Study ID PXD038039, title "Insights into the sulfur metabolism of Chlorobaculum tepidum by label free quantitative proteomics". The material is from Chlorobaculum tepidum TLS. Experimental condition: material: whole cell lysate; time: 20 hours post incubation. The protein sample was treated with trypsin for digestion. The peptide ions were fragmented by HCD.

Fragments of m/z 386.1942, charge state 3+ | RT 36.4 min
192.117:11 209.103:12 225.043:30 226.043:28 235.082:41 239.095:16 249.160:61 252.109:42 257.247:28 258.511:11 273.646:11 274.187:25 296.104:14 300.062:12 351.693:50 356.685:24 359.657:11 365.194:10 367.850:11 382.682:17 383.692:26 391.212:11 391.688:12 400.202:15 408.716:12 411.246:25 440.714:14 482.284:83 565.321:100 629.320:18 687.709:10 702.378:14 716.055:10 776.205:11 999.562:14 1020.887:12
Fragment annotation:
| m/z | ion |
|---|---|
| 274.187 | y2 |
| 411.246 | y3 |
| 482.284 | y4 |
| 629.320 | y5 |
| 383.692 | y6^2 |
| 440.714 | y7^2 |
| 565.321 | y5-CH4SO |
| 702.378 | y6-CH4SO |
| 351.693 | y6-CH4SO^2 |
| 408.716 | y7-CH4SO^2 |
| 249.160 | a2 |
| 365.194 | internal INH |
Proposed sequence: YINHM[+15.9949]AHVR
Reliability: 99%
Close rivals: none in contention
Theoretical neutral mass: 1155.5607 Da
Mass error: +0.0 ppm
Explained intensity: 51%
Bond coverage: 6 of 8
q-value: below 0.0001
Source protein: Vitamin B12-dependent ribonucleotide reductase (CT0578, Q8KEV4)
Location: 811-819
Species: Chlorobaculum tepidum
Precursor neutral mass: 1155.561 Da